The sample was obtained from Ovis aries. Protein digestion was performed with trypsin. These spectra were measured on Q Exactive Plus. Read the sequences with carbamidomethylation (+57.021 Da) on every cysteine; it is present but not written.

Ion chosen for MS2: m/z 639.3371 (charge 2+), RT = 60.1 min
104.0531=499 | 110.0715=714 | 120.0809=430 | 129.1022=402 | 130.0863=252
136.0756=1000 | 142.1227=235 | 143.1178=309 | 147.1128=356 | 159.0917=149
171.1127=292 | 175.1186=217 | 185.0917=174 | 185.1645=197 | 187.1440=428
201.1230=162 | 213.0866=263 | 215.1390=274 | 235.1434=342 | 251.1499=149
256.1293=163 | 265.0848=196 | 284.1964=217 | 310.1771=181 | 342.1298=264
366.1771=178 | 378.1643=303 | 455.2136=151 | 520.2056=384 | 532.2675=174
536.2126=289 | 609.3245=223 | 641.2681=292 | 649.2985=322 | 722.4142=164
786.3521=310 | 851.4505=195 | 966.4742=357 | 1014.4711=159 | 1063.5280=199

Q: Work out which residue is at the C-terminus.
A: Lysine, K.

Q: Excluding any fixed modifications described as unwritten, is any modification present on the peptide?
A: No reportable modification.

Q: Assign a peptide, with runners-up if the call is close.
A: ITPDELADLYK
Confidence: 99%
Not ruled out: none

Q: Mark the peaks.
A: 129.1022 y1-H2O+; 130.0863 y1-NH3+; 136.0756 imm. Y; 147.1128 y1+; 187.1440 a2+; 215.1390 b2+; 284.1964 a3+; 310.1771 y2+; 342.1298 internal PDE; 455.2136 internal PDEL; 532.2675 y9++; 609.3245 y5+; 722.4142 y6+; 851.4505 y7+; 966.4742 y8+; 1063.5280 y9+

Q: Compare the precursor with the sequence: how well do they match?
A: Calculation gives m/z 639.3348, hence an error of +3.6 ppm.

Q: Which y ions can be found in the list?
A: y1, y2, y5, y6, y7, y8 and y9.

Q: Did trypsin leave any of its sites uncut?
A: No.